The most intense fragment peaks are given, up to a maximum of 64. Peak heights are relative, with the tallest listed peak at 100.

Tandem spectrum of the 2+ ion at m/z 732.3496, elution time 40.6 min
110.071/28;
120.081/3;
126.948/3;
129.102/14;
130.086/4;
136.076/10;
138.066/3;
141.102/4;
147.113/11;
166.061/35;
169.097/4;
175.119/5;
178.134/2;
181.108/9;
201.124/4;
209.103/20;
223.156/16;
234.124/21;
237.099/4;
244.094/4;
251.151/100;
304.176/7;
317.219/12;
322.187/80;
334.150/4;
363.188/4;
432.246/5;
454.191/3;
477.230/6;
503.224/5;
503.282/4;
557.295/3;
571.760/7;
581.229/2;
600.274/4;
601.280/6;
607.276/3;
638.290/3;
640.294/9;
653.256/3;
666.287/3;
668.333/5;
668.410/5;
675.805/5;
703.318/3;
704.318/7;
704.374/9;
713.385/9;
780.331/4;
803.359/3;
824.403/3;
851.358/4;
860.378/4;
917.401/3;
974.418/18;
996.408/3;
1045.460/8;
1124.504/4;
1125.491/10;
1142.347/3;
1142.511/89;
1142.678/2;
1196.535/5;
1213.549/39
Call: IHAPAGGGYYNSEK [0.99]
Modifications: none
Elemental formula: C65H94N18O21
Calculated monoisotopic mass: 1462.6841 Da
Intensity explained: 73%
Bonds covered: 12 of 13
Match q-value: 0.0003
Ions assigned:
110.071: H immonium
129.102: y1-H2O
130.086: y1-NH3
136.076: Y immonium
141.102: int AP-CO
147.113: y1
169.097: int AP
181.108: int HA-CO
209.103: int HA
223.156: a2
251.151: b2
304.176: b3-H2O
322.187: b3
363.188: y3
477.230: y4
503.224: int PAGGGY
571.760: y11^2
607.276: y12^2
640.294: y5
675.805: y13^2
803.359: y6
824.403: b9
860.378: y7
917.401: y8
974.418: y9
1045.460: y10
1124.504: y11-H2O
1125.491: y11-NH3
1142.511: y11
1213.549: y12

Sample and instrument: Protein cleavage by trypsin. The instrument was Orbitrap Exploris 480, and the fragmentation method was HCD.